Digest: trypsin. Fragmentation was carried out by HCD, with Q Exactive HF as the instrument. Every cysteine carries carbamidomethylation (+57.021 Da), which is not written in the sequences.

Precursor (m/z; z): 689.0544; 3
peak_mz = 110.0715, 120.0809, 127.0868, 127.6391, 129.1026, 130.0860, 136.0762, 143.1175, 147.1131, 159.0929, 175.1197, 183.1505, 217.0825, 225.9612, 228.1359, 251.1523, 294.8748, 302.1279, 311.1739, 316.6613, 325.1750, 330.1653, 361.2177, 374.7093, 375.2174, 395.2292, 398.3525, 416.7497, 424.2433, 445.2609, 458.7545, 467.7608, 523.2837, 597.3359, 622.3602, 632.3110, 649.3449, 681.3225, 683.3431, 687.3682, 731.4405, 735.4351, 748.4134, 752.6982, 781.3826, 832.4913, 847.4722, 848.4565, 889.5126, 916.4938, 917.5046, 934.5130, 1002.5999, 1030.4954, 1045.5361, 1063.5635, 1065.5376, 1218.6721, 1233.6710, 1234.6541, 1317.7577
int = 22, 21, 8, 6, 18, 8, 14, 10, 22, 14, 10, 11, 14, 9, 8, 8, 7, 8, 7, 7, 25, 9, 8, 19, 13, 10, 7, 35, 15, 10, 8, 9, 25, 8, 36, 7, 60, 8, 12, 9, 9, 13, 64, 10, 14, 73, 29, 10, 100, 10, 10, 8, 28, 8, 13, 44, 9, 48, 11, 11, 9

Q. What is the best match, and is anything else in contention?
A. IHVGNQVVSELGPIVQFTK [0.99]

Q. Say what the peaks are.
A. 110.0715 -> immonium H, 120.0809 -> immonium F, 129.1026 -> y1-H2O, 130.0860 -> y1-NH3, 147.1131 -> y1, 217.0825 -> int SE, 228.1359 -> int QV, 251.1523 -> b2, 316.6613 -> b6-NH3++, 325.1750 -> b6++, 330.1653 -> int SEL, 374.7093 -> b7++, 395.2292 -> y3, 416.7497 -> y7++, 424.2433 -> b8++, 445.2609 -> y8++, 458.7545 -> b9-H2O++, 467.7608 -> b9++, 523.2837 -> y4, 622.3602 -> y5, 632.3110 -> b6-NH3, 649.3449 -> b6, 735.4351 -> y6, 748.4134 -> b7, 832.4913 -> y7, 847.4722 -> b8, 889.5126 -> y8, 916.4938 -> b9-H2O, 917.5046 -> b9-H2O isotope, 934.5130 -> b9, 1002.5999 -> y9, 1045.5361 -> b10-H2O, 1063.5635 -> b10, 1218.6721 -> y11, 1233.6710 -> b12, 1317.7577 -> y12

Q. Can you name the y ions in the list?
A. y1, y3, y4, y5, y6, y7, y8, y9, y11 and y12.

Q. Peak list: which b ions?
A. b2, b6, b7, b8, b9, b10 and b12.

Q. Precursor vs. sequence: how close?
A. The theoretical m/z is 689.0529, which gives an error of +2.2 ppm.